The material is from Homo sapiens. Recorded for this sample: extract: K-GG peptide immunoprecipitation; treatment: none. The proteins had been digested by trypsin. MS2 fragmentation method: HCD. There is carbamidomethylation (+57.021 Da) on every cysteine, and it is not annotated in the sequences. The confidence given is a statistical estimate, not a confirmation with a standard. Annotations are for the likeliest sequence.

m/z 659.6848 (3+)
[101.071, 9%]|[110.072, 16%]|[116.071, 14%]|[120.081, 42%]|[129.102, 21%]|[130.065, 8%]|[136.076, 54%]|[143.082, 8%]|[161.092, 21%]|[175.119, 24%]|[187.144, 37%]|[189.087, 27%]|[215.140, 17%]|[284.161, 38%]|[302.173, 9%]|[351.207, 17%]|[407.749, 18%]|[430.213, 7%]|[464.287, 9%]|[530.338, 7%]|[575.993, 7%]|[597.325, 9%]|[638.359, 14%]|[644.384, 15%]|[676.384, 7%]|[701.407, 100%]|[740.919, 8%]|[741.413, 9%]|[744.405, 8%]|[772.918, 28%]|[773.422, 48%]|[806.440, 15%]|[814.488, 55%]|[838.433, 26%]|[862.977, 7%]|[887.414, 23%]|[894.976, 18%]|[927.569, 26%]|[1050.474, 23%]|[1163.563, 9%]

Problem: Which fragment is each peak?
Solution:
- 701.407: y6
- 814.488: y7
- 136.076: imm Y
- 773.422: y13++ isotope
- 284.161: b3-H2O
- 187.144: internal TL-CO
- 772.918: y13++
- 189.087: b2
- 838.433: y14++
- 927.569: y8
- 175.119: y1
- 887.414: b8
- 1050.474: b9
- 161.092: a2
- 407.749: y7++
- 894.976: y15++
- 351.207: y6++
- 215.140: internal TL
- 110.072: imm H
- 644.384: y5
- 806.440: y14-CH4SO++
- 1163.563: b10
- 464.287: y8++
- 302.173: b3
- 740.919: y13-CH4SO++
- 744.405: y12++
- 530.338: y4

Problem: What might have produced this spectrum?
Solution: STLMGHM(+15.99)LYLLGNINKR (secure)

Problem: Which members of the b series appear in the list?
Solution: b2, b3, b8, b9 and b10.

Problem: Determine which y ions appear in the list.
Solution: y1, y4, y5, y6, y7, y8, y12, y13, y14 and y15.

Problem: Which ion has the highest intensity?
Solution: m/z 701.407 is assigned as y6, that is, the last 6 residues (GNINKR), charge 1+.